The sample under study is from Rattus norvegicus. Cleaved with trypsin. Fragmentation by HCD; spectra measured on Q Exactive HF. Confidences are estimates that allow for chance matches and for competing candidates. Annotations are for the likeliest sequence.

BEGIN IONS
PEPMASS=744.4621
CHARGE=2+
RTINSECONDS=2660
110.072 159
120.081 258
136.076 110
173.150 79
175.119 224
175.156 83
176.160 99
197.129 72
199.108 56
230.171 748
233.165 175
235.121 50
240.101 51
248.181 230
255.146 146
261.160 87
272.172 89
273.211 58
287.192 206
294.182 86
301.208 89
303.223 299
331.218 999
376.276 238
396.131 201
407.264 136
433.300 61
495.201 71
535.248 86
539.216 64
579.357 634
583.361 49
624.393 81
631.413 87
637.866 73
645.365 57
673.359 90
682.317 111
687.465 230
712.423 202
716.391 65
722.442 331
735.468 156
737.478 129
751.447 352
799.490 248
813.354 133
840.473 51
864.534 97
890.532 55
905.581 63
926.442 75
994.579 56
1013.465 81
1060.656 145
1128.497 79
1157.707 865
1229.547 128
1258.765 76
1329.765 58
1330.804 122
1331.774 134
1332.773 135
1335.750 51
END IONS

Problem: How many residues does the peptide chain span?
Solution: The peptide is 12 residues long.

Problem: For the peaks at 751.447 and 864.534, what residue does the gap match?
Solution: The distance between the peaks is 113.087, which fits the residue mass of leucine or isoleucine (L/I), 113.084.

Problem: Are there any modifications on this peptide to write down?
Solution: Yes, as follows: a TMT 6/10/11-plex tag on the N-terminus.

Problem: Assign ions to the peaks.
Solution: y1 = 175.119, int(PV) = 197.129, int(TP) = 199.108, intact tag = 230.171, y2-NH3 = 255.146, y2 = 272.172, int(PPV) = 294.182, a1 = 303.223, b1 = 331.218, int(PPVL) = 407.264, y11^2 = 579.357, y5 = 583.361, b4 = 624.393, b5 = 737.478, y7 = 751.447, y8 = 864.534, y10 = 1060.656, y11 = 1157.707

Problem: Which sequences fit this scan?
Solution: [TMT6plex]-TPPVLPAPLTPR (prob. 0.99)